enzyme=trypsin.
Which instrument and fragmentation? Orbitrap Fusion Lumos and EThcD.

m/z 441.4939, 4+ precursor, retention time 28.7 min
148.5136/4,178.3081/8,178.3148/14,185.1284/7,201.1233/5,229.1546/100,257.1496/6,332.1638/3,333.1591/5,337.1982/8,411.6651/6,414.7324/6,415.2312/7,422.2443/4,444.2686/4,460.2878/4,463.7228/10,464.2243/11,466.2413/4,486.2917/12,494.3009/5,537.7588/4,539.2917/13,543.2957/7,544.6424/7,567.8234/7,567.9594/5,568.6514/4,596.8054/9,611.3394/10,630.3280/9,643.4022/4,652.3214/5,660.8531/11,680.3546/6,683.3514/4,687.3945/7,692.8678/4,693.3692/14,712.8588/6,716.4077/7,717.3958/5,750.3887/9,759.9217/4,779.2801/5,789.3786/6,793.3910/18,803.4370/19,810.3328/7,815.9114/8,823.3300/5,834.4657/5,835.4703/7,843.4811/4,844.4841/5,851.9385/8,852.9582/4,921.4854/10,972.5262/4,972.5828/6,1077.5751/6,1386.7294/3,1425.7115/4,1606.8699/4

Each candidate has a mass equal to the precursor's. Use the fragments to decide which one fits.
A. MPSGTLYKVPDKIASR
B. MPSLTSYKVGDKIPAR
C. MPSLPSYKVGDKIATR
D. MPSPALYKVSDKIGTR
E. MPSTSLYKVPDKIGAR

Select C (MPSLPSYKVGDKIATR). Matched b, y, c and z ion counts: 6 for A, 6 for B, 23 for C, 6 for D and 6 for E.

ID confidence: 99%
Explained peaks: 333.1591: c3, 422.2443: z8 2+, 444.2686: z4, 460.2878: y4, 486.2917: z9 2+, 494.3009: y9 2+, 539.2917: c10 2+, 543.2957: c5, 544.6424: y15 3+, 567.8234: z10 2+, 596.8054: c11 2+, 611.3394: z11 2+, 630.3280: c6, 660.8531: c12 2+, 687.3945: z6, 716.4077: z13 2+, 717.3958: c13 2+, 759.9217: z14 2+, 793.3910: c7, 803.4370: c15 2+, 843.4811: z8, 844.4841: z8+H, 921.4854: c8, 972.5828: z9+H, 1077.5751: c10